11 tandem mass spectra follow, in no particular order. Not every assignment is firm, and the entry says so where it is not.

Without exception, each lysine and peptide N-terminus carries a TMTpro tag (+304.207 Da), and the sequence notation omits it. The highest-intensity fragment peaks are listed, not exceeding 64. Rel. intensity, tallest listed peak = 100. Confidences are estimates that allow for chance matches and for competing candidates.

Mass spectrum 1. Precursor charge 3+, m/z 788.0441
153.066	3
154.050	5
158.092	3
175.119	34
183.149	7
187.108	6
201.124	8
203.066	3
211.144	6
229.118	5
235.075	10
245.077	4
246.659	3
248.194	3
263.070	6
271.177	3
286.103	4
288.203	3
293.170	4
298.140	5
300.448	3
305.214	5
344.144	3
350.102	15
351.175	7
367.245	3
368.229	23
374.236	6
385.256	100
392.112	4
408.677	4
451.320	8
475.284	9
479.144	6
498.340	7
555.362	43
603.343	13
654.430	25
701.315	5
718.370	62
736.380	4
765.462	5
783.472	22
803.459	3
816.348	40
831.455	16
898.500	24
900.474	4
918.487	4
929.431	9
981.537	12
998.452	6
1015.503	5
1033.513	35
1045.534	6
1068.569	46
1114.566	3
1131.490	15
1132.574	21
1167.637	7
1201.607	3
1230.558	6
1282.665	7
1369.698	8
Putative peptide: S[+79.9663]TQDLSDVSM[+15.9949]DEVGIPLR
Estimated confidence: likely
Other contenders: ST[+79.9663]QDLSDVSM[+15.9949]DEVGIPLR [unlikely]
The site of the modification is ambiguous.
From protein: Sorbin and SH3 domain-containing protein 1 (SORBS1, Q9BX66) | Position in protein: 369-386 | Species: Homo sapiens
Fragment assignments (first sequence):
153.066	3	?
154.050	5	?
158.092	3	y1-NH3
175.119	34	y1
183.149	7	int. IP-CO
187.108	6	int. VS
201.124	8	int. LS
203.066	3	int. SD
211.144	6	int. IP
229.118	5	int. DL
235.075	10	int. SM[+15.9949]
245.077	4	int. DE
246.659	3	?
248.194	3	?
263.070	6	int. M[+15.9949]D
271.177	3	y2-NH3
286.103	4	?
288.203	3	y2
293.170	4	?
298.140	5	?
300.448	3	?
305.214	5	cleaved tag
344.144	3	int. DEV
350.102	15	int. SM[+15.9949]D
351.175	7	?
367.245	3	y3-H2O
368.229	23	y3-NH3
374.236	6	?
385.256	100	y3
392.112	4	int. M[+15.9949]DE
408.677	4	?
451.320	8	?
475.284	9	b2-H3PO4
479.144	6	int. SM[+15.9949]DE
498.340	7	y4
555.362	43	y5
603.343	13	b3-H3PO4
654.430	25	y6
701.315	5	b3
718.370	62	b4-H3PO4
736.380	4	?
765.462	5	y7-H2O
783.472	22	y7
803.459	3	?
816.348	40	b4
831.455	16	b5-H3PO4
898.500	24	y8
900.474	4	?
918.487	4	b6-H3PO4
929.431	9	b5
981.537	12	y9-CH4SO
998.452	6	b6-H2O
1015.503	5	?
1033.513	35	b7-H3PO4
1045.534	6	y9
1068.569	46	y10-CH4SO
1114.566	3	y10-H2O
1131.490	15	b7
1132.574	21	y10
1167.637	7	y11-CH4SO
1201.607	3	?
1230.558	6	b8
1282.665	7	y12-CH4SO
1369.698	8	y13-CH4SO

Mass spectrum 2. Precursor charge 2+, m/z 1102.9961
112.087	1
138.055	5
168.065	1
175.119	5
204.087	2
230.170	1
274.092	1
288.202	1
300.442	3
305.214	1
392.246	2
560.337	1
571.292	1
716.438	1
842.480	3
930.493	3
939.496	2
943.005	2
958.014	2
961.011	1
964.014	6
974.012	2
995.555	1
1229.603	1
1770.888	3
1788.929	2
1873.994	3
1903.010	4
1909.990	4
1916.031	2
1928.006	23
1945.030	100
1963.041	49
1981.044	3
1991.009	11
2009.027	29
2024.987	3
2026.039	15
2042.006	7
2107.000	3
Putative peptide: SVS[+79.9663]RGSY[+79.9663]QLQAQM[+15.9949]NR
Estimated confidence: possible
Other contenders: SVS[+79.9663]RGS[+79.9663]YQLQAQM[+15.9949]NR [possible]; SVSRGS[+79.9663]Y[+79.9663]QLQAQM[+15.9949]NR [unlikely]
The site of the modification is ambiguous.
From protein: WD repeat-containing protein 13 (WDR13, Q9H1Z4) | Position in protein: 111-125 | Species: Homo sapiens
Fragment assignments (first sequence):
112.087	1	immonium R-NH3
138.055	5	?
168.065	1	?
175.119	5	y1
204.087	2	?
230.170	1	?
274.092	1	?
288.202	1	?
300.442	3	?
305.214	1	cleaved tag
392.246	2	b1
560.337	1	b3-H3PO4
571.292	1	y5-CH4SO
716.438	1	b4-H3PO4
842.480	3	?
930.493	3	?
939.496	2	?
943.005	2	?
958.014	2	?
961.011	1	?
964.014	6	?
974.012	2	?
995.555	1	?
1229.603	1	?
1770.888	3	?
1788.929	2	?
1873.994	3	?
1903.010	4	?
1909.990	4	?
1916.031	2	?
1928.006	23	?
1945.030	100	?
1963.041	49	?
1981.044	3	?
1991.009	11	?
2009.027	29	?
2024.987	3	?
2026.039	15	?
2042.006	7	?
2107.000	3	?

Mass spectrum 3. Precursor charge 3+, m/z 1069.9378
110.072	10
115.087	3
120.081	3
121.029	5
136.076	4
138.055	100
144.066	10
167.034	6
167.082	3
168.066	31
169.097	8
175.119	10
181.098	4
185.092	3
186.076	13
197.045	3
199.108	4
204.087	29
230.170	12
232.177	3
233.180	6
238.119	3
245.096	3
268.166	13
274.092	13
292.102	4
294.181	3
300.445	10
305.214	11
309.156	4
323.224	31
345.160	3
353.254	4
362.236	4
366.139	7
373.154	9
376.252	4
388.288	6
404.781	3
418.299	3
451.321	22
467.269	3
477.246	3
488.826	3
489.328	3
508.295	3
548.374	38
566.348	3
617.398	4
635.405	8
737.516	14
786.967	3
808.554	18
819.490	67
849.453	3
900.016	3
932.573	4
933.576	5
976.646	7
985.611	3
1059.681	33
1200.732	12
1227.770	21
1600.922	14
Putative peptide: KAPAT[+79.9663]PAPM[+15.9949]GAPTLPAVIPSSPK
Estimated confidence: probable
Mass error: -1.4 ppm | Share of listed intensity explained: 40% | From protein: Nascent polypeptide-associated complex subunit alpha, muscle-specific form (NACA, E9PAV3) | Position in protein: 1492-1514 | Species: Homo sapiens
Fragment assignments:
110.072	10	?
115.087	3	?
120.081	3	?
121.029	5	?
136.076	4	?
138.055	100	?
144.066	10	?
167.034	6	?
167.082	3	?
168.066	31	?
169.097	8	?
175.119	10	?
181.098	4	?
185.092	3	?
186.076	13	?
197.045	3	?
199.108	4	?
204.087	29	?
230.170	12	?
232.177	3	?
233.180	6	?
238.119	3	?
245.096	3	?
268.166	13	int. PAV
274.092	13	?
292.102	4	?
294.181	3	?
300.445	10	?
305.214	11	cleaved tag
309.156	4	?
323.224	31	?
345.160	3	?
353.254	4	?
362.236	4	?
366.139	7	?
373.154	9	int. APM[+15.9949]G
376.252	4	?
388.288	6	?
404.781	3	b2^2
418.299	3	?
451.321	22	y1
467.269	3	?
477.246	3	?
488.826	3	b4^2
489.328	3	b4^2 13C
508.295	3	?
548.374	38	y2
566.348	3	?
617.398	4	y3-H2O
635.405	8	y3
737.516	14	b1
786.967	3	?
808.554	18	b2
819.490	67	y5
849.453	3	b11^2
900.016	3	?
932.573	4	y6
933.576	5	?
976.646	7	b4
985.611	3	?
1059.681	33	b5-H3PO4
1200.732	12	?
1227.770	21	b7-H3PO4
1600.922	14	?

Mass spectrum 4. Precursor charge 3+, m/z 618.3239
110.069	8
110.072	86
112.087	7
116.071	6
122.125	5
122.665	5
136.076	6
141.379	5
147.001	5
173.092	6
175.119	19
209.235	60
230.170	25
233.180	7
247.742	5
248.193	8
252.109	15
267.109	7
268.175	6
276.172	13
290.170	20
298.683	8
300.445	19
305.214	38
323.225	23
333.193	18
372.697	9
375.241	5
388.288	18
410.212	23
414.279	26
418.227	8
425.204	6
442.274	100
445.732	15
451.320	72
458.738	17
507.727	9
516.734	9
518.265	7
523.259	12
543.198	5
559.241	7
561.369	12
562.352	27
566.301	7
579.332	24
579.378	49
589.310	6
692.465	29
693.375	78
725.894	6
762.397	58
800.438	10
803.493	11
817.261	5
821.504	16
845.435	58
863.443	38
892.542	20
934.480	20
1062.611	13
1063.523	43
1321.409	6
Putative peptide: HHNS[+79.9663]TAELQK
Estimated confidence: likely
Other contenders: HHNST[+79.9663]AELQK [unlikely]
The site of the modification is ambiguous.
From protein: Multidrug resistance-associated protein 1 (ABCC1, P33527) | Position in protein: 927-936 | Species: Homo sapiens
Fragment assignments (first sequence):
110.069	8	?
110.072	86	immonium H
112.087	7	?
116.071	6	?
122.125	5	?
122.665	5	?
136.076	6	?
141.379	5	?
147.001	5	?
173.092	6	int. TA
175.119	19	?
209.235	60	?
230.170	25	?
233.180	7	?
247.742	5	?
248.193	8	?
252.109	15	int. HN
267.109	7	?
268.175	6	?
276.172	13	?
290.170	20	b2^2
298.683	8	?
300.445	19	?
305.214	38	cleaved tag
323.225	23	?
333.193	18	?
372.697	9	?
375.241	5	?
388.288	18	?
410.212	23	?
414.279	26	a1
418.227	8	?
425.204	6	?
442.274	100	b1
445.732	15	?
451.320	72	y1
458.738	17	?
507.727	9	b6-H2O^2
516.734	9	b6^2
518.265	7	?
523.259	12	?
543.198	5	?
559.241	7	?
561.369	12	y2-H2O
562.352	27	y2-NH3
566.301	7	?
579.332	24	b2
579.378	49	y2
589.310	6	?
692.465	29	y3
693.375	78	b3
725.894	6	?
762.397	58	b4-H3PO4
800.438	10	?
803.493	11	y4-H2O
817.261	5	?
821.504	16	y4
845.435	58	?
863.443	38	b5-H3PO4
892.542	20	y5
934.480	20	b6-H3PO4
1062.611	13	y7-H3PO4
1063.523	43	b7-H3PO4
1321.409	6	?

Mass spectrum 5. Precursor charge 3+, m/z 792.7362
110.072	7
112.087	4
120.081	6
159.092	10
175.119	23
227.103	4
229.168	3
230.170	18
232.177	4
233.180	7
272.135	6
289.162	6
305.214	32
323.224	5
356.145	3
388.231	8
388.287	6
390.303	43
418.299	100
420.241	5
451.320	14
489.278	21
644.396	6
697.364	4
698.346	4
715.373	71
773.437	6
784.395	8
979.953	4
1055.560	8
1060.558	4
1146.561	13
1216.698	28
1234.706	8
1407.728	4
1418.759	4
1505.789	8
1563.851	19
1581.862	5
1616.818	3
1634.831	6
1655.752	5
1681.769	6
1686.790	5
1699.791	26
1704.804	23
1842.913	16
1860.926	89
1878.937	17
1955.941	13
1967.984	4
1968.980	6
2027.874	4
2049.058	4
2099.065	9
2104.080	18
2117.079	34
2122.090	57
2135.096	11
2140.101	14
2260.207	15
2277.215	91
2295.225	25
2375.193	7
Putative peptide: IPEESSDKS[+79.9663]PETVNR
Estimated confidence: probable
Mass error: +0.0 ppm | Share of listed intensity explained: 49% | From protein: Muscular LMNA-interacting protein (MLIP, Q5VWP3) | Position in protein: 70-84 | Species: Homo sapiens
Fragment assignments:
110.072	7	?
112.087	4	immonium R-NH3
120.081	6	?
159.092	10	?
175.119	23	y1
227.103	4	int. PE
229.168	3	?
230.170	18	?
232.177	4	?
233.180	7	?
272.135	6	y2-NH3
289.162	6	y2
305.214	32	cleaved tag
323.224	5	?
356.145	3	int. PEE
388.231	8	y3
388.287	6	?
390.303	43	a1
418.299	100	b1
420.241	5	?
451.320	14	?
489.278	21	y4
644.396	6	b3
697.364	4	y6-H2O
698.346	4	y6-NH3
715.373	71	y6
773.437	6	b4
784.395	8	y7-H3PO4
979.953	4	y14^2
1055.560	8	?
1060.558	4	?
1146.561	13	?
1216.698	28	y8-H3PO4
1234.706	8	?
1407.728	4	?
1418.759	4	y10-H3PO4
1505.789	8	y11-H3PO4
1563.851	19	b9-H3PO4
1581.862	5	?
1616.818	3	?
1634.831	6	y12-H3PO4
1655.752	5	?
1681.769	6	?
1686.790	5	?
1699.791	26	?
1704.804	23	?
1842.913	16	?
1860.926	89	y14-H3PO4
1878.937	17	?
1955.941	13	?
1967.984	4	?
1968.980	6	?
2027.874	4	?
2049.058	4	?
2099.065	9	?
2104.080	18	?
2117.079	34	?
2122.090	57	?
2135.096	11	?
2140.101	14	?
2260.207	15	?
2277.215	91	?
2295.225	25	?
2375.193	7	?

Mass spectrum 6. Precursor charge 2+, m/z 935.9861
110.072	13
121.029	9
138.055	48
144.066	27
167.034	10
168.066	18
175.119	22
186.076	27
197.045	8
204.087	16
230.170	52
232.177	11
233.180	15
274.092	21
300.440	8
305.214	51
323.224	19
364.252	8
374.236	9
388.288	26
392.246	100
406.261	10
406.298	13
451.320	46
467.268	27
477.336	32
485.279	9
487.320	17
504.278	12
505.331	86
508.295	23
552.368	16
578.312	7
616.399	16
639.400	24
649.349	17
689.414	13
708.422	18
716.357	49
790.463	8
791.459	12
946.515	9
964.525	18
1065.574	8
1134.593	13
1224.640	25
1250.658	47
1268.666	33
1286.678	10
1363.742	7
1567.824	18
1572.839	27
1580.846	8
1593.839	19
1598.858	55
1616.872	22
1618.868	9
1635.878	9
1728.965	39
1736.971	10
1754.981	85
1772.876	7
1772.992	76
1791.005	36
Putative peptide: SLPSTSSTS[+79.9663]STK
Estimated confidence: confident
Mass error: -0.3 ppm | Share of listed intensity explained: 32% | From protein: Nuclear factor 1 A-type (NFIA, Q12857) | Position in protein: 265-276 | Species: Homo sapiens
Fragment assignments:
110.072	13	?
121.029	9	?
138.055	48	?
144.066	27	?
167.034	10	?
168.066	18	?
175.119	22	?
186.076	27	?
197.045	8	?
204.087	16	?
230.170	52	?
232.177	11	?
233.180	15	?
274.092	21	?
300.440	8	?
305.214	51	cleaved tag
323.224	19	?
364.252	8	a1
374.236	9	?
388.288	26	?
392.246	100	b1
406.261	10	?
406.298	13	?
451.320	46	y1
467.268	27	?
477.336	32	a2
485.279	9	?
487.320	17	b2-H2O
504.278	12	?
505.331	86	b2
508.295	23	?
552.368	16	y2
578.312	7	?
616.399	16	?
639.400	24	y3
649.349	17	?
689.414	13	b4
708.422	18	y4-H3PO4
716.357	49	?
790.463	8	b5
791.459	12	?
946.515	9	b7-H2O
964.525	18	b7
1065.574	8	b8
1134.593	13	b9-H3PO4
1224.640	25	?
1250.658	47	?
1268.666	33	y10-H3PO4
1286.678	10	?
1363.742	7	?
1567.824	18	?
1572.839	27	?
1580.846	8	?
1593.839	19	?
1598.858	55	?
1616.872	22	?
1618.868	9	?
1635.878	9	?
1728.965	39	?
1736.971	10	?
1754.981	85	?
1772.876	7	?
1772.992	76	?
1791.005	36	?

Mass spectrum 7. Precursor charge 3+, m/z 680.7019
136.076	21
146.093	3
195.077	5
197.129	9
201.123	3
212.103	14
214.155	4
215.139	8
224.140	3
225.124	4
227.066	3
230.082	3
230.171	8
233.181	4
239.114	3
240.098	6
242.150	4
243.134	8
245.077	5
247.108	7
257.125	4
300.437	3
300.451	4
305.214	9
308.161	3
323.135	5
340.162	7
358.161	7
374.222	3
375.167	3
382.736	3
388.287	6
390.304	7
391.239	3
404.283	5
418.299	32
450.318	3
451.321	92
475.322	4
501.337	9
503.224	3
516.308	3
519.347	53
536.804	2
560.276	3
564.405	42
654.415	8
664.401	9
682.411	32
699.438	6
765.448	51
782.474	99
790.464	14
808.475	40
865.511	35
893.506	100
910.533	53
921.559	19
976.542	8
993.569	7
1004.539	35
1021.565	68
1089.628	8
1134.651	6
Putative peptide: LTYT[+79.9663]QQLEDLK
Estimated confidence: confident
Mass error: +0.1 ppm | Share of listed intensity explained: 64% | From protein: Myosin-7 (MYH7, P12883) | Position in protein: 1306-1316 | Species: Homo sapiens
Fragment assignments:
136.076	21	immonium Y
146.093	3	?
195.077	5	?
197.129	9	?
201.123	3	?
212.103	14	?
214.155	4	int. QL-CO
215.139	8	int. LE-CO
224.140	3	?
225.124	4	int. LE-H2O
227.066	3	int. ED-H2O
230.082	3	?
230.171	8	?
233.181	4	?
239.114	3	?
240.098	6	?
242.150	4	int. QL
243.134	8	int. LE
245.077	5	int. ED
247.108	7	?
257.125	4	int. QQ
300.437	3	?
300.451	4	?
305.214	9	cleaved tag
308.161	3	?
323.135	5	?
340.162	7	?
358.161	7	int. LED
374.222	3	?
375.167	3	?
382.736	3	?
388.287	6	?
390.304	7	a1
391.239	3	?
404.283	5	?
418.299	32	b1
450.318	3	?
451.321	92	y1
475.322	4	?
501.337	9	b2-H2O
503.224	3	?
516.308	3	y6-H2O^2
519.347	53	b2
536.804	2	?
560.276	3	?
564.405	42	y2
654.415	8	a3
664.401	9	b3-H2O
682.411	32	b3
699.438	6	?
765.448	51	b4-H3PO4
782.474	99	?
790.464	14	y4-H2O
808.475	40	y4
865.511	35	?
893.506	100	b5-H3PO4
910.533	53	?
921.559	19	y5
976.542	8	?
993.569	7	?
1004.539	35	?
1021.565	68	b6-H3PO4
1089.628	8	?
1134.651	6	b7-H3PO4

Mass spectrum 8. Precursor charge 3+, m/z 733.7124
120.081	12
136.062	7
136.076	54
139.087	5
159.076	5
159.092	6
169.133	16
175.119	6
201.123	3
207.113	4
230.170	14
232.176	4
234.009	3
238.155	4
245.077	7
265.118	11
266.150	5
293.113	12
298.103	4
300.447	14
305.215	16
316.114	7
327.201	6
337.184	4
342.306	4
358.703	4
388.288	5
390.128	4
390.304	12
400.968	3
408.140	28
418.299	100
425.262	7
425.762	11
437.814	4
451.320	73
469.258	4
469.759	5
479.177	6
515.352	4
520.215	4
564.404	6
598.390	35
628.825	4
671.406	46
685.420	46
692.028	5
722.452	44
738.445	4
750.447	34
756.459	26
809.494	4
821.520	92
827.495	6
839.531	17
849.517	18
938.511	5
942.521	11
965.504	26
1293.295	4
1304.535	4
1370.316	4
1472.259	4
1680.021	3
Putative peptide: LPSS[+79.9663]PVYEDAASFK
Estimated confidence: probable
Other contenders: LPS[+79.9663]SPVYEDAASFK [unlikely]
The site of the modification is ambiguous.
Mass error: -0.2 ppm | Share of listed intensity explained: 58% | From protein: Src substrate cortactin (CTTN, Q14247) | Position in protein: 415-428 | Species: Homo sapiens
Fragment assignments (first sequence):
120.081	12	immonium F
136.062	7	?
136.076	54	immonium Y
139.087	5	?
159.076	5	int. AS
159.092	6	?
169.133	16	?
175.119	6	?
201.123	3	?
207.113	4	?
230.170	14	?
232.176	4	?
234.009	3	?
238.155	4	?
245.077	7	int. ED
265.118	11	int. YE-CO
266.150	5	?
293.113	12	int. YE
298.103	4	int. EDA-H2O
300.447	14	?
305.215	16	cleaved tag
316.114	7	int. EDA
327.201	6	?
337.184	4	?
342.306	4	?
358.703	4	?
388.288	5	?
390.128	4	int. YED-H2O
390.304	12	a1
400.968	3	?
408.140	28	int. YED
418.299	100	b1
425.262	7	?
425.762	11	?
437.814	4	?
451.320	73	y1
469.258	4	?
469.759	5	?
479.177	6	int. YEDA
515.352	4	b2
520.215	4	?
564.404	6	?
598.390	35	y2
628.825	4	?
671.406	46	b4-H3PO4
685.420	46	y3
692.028	5	?
722.452	44	?
738.445	4	y4-H2O
750.447	34	?
756.459	26	y4
809.494	4	?
821.520	92	?
827.495	6	y5
839.531	17	?
849.517	18	?
938.511	5	?
942.521	11	y6
965.504	26	b6
1293.295	4	?
1304.535	4	?
1370.316	4	?
1472.259	4	?
1680.021	3	?

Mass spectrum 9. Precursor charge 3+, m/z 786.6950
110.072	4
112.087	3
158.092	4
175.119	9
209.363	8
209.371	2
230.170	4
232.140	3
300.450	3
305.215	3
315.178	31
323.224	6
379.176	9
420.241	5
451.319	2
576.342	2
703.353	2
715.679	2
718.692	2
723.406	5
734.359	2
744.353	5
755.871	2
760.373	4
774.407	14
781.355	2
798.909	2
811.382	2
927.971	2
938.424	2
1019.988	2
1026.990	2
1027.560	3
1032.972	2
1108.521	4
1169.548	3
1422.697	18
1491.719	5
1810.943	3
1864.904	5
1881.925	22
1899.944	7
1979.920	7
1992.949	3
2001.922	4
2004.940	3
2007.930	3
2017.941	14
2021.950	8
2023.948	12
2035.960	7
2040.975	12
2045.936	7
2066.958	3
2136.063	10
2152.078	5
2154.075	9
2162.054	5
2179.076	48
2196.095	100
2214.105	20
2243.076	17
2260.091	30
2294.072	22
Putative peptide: DRES[+79.9663]PRSYSSTLTDM[+15.9949]GR
Estimated confidence: likely
Other contenders: DRESPRSYSS[+79.9663]TLTDM[+15.9949]GR [unlikely]
The site of the modification is ambiguous.
Fragment assignments (first sequence):
110.072	4	?
112.087	3	immonium R-NH3
158.092	4	y1-NH3
175.119	9	y1
209.363	8	?
209.371	2	?
230.170	4	?
232.140	3	y2
300.450	3	?
305.215	3	cleaved tag
315.178	31	y3-CH4SO
323.224	6	?
379.176	9	y3
420.241	5	b1
451.319	2	?
576.342	2	b2
703.353	2	?
715.679	2	?
718.692	2	?
723.406	5	?
734.359	2	?
744.353	5	?
755.871	2	?
760.373	4	?
774.407	14	b4-H3PO4
781.355	2	?
798.909	2	?
811.382	2	?
927.971	2	?
938.424	2	?
1019.988	2	?
1026.990	2	?
1027.560	3	b6-H3PO4
1032.972	2	?
1108.521	4	b6-NH3
1169.548	3	y11-CH4SO
1422.697	18	y13-CH4SO
1491.719	5	?
1810.943	3	?
1864.904	5	?
1881.925	22	b14-H3PO4
1899.944	7	?
1979.920	7	b14
1992.949	3	?
2001.922	4	?
2004.940	3	?
2007.930	3	?
2017.941	14	?
2021.950	8	?
2023.948	12	?
2035.960	7	?
2040.975	12	?
2045.936	7	?
2066.958	3	?
2136.063	10	?
2152.078	5	?
2154.075	9	?
2162.054	5	?
2179.076	48	?
2196.095	100	?
2214.105	20	?
2243.076	17	?
2260.091	30	?
2294.072	22	?

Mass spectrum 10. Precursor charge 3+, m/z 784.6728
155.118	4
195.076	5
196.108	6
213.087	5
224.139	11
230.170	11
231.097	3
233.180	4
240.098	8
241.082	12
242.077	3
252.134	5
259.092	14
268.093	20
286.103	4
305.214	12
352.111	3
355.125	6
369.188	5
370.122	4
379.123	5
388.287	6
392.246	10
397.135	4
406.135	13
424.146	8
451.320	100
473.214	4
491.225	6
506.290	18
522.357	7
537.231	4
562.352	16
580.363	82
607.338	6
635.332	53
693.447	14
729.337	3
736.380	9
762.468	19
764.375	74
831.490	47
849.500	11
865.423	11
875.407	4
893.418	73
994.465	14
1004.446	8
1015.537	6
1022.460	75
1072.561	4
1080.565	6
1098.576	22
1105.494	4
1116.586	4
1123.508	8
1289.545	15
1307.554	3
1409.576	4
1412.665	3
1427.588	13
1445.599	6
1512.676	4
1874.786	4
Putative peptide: SNEEEETS[+79.9663]DSS[+79.9663]LEK
Estimated confidence: probable
Other contenders: SNEEEETS[+79.9663]DS[+79.9663]SLEK [unlikely]
The site of the modification is ambiguous.
Mass error: +0.6 ppm | Share of listed intensity explained: 69% | From protein: Supervillin (SVIL, O95425) | Position in protein: 56-69 | Species: Homo sapiens
Fragment assignments (first sequence):
155.118	4	?
195.076	5	?
196.108	6	?
213.087	5	int. ET-H2O
224.139	11	?
230.170	11	?
231.097	3	int. ET
233.180	4	?
240.098	8	?
241.082	12	int. EE-H2O
242.077	3	?
252.134	5	?
259.092	14	int. EE
268.093	20	?
286.103	4	?
305.214	12	cleaved tag
352.111	3	?
355.125	6	?
369.188	5	?
370.122	4	?
379.123	5	?
388.287	6	?
392.246	10	b1
397.135	4	?
406.135	13	?
424.146	8	?
451.320	100	y1
473.214	4	?
491.225	6	?
506.290	18	b2
522.357	7	?
537.231	4	?
562.352	16	y2-H2O
580.363	82	y2
607.338	6	a3
635.332	53	b3
693.447	14	y3
729.337	3	?
736.380	9	a4
762.468	19	y4-H3PO4
764.375	74	b4
831.490	47	?
849.500	11	y5-H3PO4
865.423	11	a5
875.407	4	b5-H2O
893.418	73	b5
994.465	14	a6
1004.446	8	b6-H2O
1015.537	6	?
1022.460	75	b6
1072.561	4	?
1080.565	6	?
1098.576	22	?
1105.494	4	b7-H2O
1116.586	4	?
1123.508	8	b7
1289.545	15	?
1307.554	3	b9-H3PO4
1409.576	4	?
1412.665	3	?
1427.588	13	?
1445.599	6	?
1512.676	4	?
1874.786	4	?

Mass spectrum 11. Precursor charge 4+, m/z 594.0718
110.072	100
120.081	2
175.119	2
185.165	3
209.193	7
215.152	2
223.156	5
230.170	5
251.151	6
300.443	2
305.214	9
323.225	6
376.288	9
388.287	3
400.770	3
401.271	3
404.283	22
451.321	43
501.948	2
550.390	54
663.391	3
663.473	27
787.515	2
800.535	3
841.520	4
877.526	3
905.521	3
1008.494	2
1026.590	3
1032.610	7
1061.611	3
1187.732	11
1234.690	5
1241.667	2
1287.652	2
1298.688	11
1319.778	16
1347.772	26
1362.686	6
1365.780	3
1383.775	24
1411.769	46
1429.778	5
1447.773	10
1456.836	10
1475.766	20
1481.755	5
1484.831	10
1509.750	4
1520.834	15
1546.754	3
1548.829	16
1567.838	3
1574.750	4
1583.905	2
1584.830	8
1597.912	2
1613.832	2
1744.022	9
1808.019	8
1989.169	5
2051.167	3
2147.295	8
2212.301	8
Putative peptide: VPTM[+15.9949]RPS[+79.9663]M[+15.9949]SGLHLVK
Estimated confidence: possible
Other contenders: VPTM[+15.9949]RPSM[+15.9949]S[+79.9663]GLHLVK [possible]
The site of the modification is ambiguous.
From protein: Acetyl-CoA carboxylase 2 (ACACB, O00763) | Position in protein: 214-228 | Species: Homo sapiens
Fragment assignments (first sequence):
110.072	100	immonium H
120.081	2	?
175.119	2	?
185.165	3	?
209.193	7	?
215.152	2	?
223.156	5	int. LH-CO
230.170	5	?
251.151	6	int. LH
300.443	2	?
305.214	9	y5^3
323.225	6	?
376.288	9	a1
388.287	3	?
400.770	3	y4^2
401.271	3	?
404.283	22	b1
451.321	43	y1
501.948	2	?
550.390	54	y2
663.391	3	?
663.473	27	y3
787.515	2	?
800.535	3	y4
841.520	4	b5-CH4SO
877.526	3	a5
905.521	3	b5
1008.494	2	?
1026.590	3	?
1032.610	7	?
1061.611	3	?
1187.732	11	?
1234.690	5	?
1241.667	2	?
1287.652	2	?
1298.688	11	?
1319.778	16	?
1347.772	26	?
1362.686	6	b10-H3PO4
1365.780	3	?
1383.775	24	?
1411.769	46	?
1429.778	5	?
1447.773	10	?
1456.836	10	?
1475.766	20	b11-H3PO4
1481.755	5	?
1484.831	10	?
1509.750	4	b11-CH4SO
1520.834	15	?
1546.754	3	?
1548.829	16	?
1567.838	3	?
1574.750	4	?
1583.905	2	?
1584.830	8	?
1597.912	2	?
1613.832	2	?
1744.022	9	?
1808.019	8	?
1989.169	5	?
2051.167	3	?
2147.295	8	?
2212.301	8	?

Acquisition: Organism of origin: Homo sapiens. Cleaved with trypsin. Data acquired on Q Exactive HF-X. Where isotope peaks gave a fragment's charge, it was converted to its singly charged m/z.